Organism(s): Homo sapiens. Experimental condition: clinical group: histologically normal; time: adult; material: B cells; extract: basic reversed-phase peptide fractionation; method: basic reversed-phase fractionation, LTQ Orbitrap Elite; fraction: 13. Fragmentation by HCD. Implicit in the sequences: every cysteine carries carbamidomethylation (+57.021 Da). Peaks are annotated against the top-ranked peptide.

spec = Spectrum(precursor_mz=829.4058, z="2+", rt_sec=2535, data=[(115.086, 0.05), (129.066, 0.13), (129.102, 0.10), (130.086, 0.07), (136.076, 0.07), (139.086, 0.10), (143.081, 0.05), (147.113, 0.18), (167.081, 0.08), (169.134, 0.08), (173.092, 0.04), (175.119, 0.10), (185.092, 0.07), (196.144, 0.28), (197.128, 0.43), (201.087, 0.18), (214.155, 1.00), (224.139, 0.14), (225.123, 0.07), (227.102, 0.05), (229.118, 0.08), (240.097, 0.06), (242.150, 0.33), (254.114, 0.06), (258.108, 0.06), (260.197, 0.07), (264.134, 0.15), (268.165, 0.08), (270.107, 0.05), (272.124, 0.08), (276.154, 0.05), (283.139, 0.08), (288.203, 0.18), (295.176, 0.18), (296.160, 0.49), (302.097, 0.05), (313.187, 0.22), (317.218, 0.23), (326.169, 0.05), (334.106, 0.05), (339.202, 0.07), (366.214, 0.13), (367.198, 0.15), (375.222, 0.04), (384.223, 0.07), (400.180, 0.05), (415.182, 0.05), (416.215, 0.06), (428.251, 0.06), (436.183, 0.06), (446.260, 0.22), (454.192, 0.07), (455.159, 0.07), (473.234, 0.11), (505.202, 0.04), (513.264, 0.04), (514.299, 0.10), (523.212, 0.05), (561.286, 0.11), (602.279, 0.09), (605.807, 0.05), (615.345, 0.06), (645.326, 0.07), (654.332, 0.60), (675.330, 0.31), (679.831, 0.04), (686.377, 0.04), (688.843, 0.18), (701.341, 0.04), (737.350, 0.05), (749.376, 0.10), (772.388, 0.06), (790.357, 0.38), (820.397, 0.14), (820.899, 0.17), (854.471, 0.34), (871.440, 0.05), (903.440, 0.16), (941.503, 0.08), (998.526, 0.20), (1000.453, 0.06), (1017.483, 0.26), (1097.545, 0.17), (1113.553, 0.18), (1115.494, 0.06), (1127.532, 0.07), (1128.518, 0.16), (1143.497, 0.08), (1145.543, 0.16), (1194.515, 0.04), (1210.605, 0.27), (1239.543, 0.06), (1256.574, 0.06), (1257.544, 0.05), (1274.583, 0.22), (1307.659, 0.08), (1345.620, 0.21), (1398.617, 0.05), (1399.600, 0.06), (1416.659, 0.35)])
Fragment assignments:
147.113 y1
260.197 y2
317.218 y3
446.260 y4
561.286 y5
675.330 y6
790.357 y7
903.440 y8
1017.483 y9
1145.543 y10
1274.583 y11
1345.620 y12
1416.659 y13
242.150 b2
313.187 b3
384.223 b4
513.264 b5
1398.617 b13
129.102 y1-18
130.086 y1-17
428.251 y4-18
1000.453 y9-17
1127.532 y10-18
1128.518 y10-17
1256.574 y11-18
224.139 b2-18
225.123 b2-17
295.176 b3-18
296.160 b3-17
366.214 b4-18
367.198 b4-17
737.350 b7-18
214.155 a2
820.397 precursor-18^2+
820.899 precursor-17^2+
115.086 int. AA-28
143.081 int. AA
173.092 int. AE-28
201.087 int. AE
229.118 int. LD
240.097 int. EQ-18
254.114 int. AAE-18
258.108 int. EQ
272.124 int. AAE
302.097 int. DEG
400.180 int. AAEQ
415.182 int. DEGL
Suggested sequence: QIAAEQNLDNDEGLK (99%)
Mods: none; Elemental formula: C68H112N20O28; Intensity explained: 56%; Taxon: Homo sapiens; Observed mass: 1656.797 Da